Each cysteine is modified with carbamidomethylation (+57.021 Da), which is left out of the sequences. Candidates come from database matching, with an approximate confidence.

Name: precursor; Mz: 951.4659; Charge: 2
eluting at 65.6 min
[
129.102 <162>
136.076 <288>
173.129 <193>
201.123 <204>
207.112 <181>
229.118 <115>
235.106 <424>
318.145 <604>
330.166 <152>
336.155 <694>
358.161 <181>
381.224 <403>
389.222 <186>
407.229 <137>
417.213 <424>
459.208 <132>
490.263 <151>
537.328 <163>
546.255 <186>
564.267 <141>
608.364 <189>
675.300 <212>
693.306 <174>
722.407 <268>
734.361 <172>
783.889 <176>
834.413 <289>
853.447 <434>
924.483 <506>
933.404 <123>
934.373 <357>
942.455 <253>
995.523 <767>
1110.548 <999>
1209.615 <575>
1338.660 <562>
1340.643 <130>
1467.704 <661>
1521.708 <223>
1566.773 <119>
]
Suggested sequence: YATVEEVDAAMNARPHK
ID confidence: very strong
Mods: none; Precursor mass error: +3.7 ppm; Share of listed intensity explained: 91%; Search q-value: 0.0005; Cleavage: one end was not made by the enzyme
Identified fragments: y1-18 at 129.102 | Y immonium at 136.076 | internal TV-28 at 173.129 | internal TV at 201.123 | a2 at 207.112 | internal VE at 229.118 | b2 at 235.106 | b3-18 at 318.145 | internal TVE at 330.166 | b3 at 336.155 | internal VEE at 358.161 | y3 at 381.224 | b4-18 at 417.213 | internal TVEE at 459.208 | y4 at 537.328 | b5-18 at 546.255 | b5 at 564.267 | y5 at 608.364 | b6-18 at 675.300 | b6 at 693.306 | y6 at 722.407 | y13(2+) at 734.361 | y14(2+) at 783.889 | y15(2+) at 834.413 | y7 at 853.447 | y8 at 924.483 | precursor-18(2+) at 942.455 | y9 at 995.523 | y10 at 1110.548 | y11 at 1209.615 | y12 at 1338.660 | y13 at 1467.704 | b14 at 1521.708 | y14 at 1566.773

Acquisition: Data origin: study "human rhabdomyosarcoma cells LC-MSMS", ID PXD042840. The material is from Homo sapiens. Cells lysed in 8 M urea, reduced, alkylated with iodoacetamide, trypsin digested, C18 desalted; nanoLC on C18 column, Q Exactive HF-X, positive DDA top 40 HCD, m/z 350-1500, label-free. Recorded for this sample: run type: blank. Digested with trypsin. Frag. method: HCD.